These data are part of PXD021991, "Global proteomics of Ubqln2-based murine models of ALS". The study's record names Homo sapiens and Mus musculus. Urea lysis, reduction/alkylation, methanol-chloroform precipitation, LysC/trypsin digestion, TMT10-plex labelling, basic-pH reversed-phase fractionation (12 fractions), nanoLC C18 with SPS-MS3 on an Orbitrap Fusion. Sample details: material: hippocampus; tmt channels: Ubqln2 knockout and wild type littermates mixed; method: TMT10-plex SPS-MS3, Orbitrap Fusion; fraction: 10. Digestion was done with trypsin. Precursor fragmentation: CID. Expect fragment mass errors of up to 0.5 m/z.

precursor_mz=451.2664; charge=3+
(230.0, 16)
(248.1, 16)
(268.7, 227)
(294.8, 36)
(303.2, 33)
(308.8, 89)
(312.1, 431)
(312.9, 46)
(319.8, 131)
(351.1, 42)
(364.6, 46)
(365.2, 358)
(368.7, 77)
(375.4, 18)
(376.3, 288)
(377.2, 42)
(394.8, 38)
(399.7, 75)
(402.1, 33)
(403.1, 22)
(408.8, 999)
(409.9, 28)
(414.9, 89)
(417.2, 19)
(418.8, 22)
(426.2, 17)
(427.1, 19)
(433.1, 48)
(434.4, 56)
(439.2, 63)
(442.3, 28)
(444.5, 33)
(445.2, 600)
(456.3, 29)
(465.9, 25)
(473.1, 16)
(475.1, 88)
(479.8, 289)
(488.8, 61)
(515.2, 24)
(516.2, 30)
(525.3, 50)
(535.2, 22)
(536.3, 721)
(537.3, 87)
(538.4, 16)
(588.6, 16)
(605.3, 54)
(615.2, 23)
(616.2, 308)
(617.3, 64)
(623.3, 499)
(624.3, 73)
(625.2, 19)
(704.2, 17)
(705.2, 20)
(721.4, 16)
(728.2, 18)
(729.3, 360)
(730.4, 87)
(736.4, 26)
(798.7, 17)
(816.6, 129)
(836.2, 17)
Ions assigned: {"376.3": "y1 +K(+229.16)", "536.3": "y2 +C(+57.02)", "268.7": "y2²⁺", "623.3": "y3 +S", "312.1": "y3²⁺", "736.4": "y4 +I", "368.7": "y4²⁺", "456.3": "b2 +(+229.16)-IL", "616.2": "b3 +C(+57.02)", "308.8": "b3²⁺", "729.3": "b4 +I", "365.2": "b4²⁺", "816.6": "b5 +S", "408.8": "b5²⁺", "488.8": "b6²⁺ +C(+57.02)", "605.3": "y3-H2O", "479.8": "b6-H2O²⁺", "445.2": "precursor-H2O³⁺", "377.2": "y1 iso1", "537.3": "y2 iso1", "617.3": "b3 iso1", "624.3": "y3 iso1", "730.4": "b4 iso1"}
Peptide: (+229.16)-ILC(+57.02)ISC(+57.02)K(+229.16)
Confidence: strong, 95%
Also possible: none close
Molecular formula: C53[13C]8H108N12[15N]2O15S2
Theoretical neutral mass: 1350.7769 Da
Backbone bonds with an ion: 5 of 6
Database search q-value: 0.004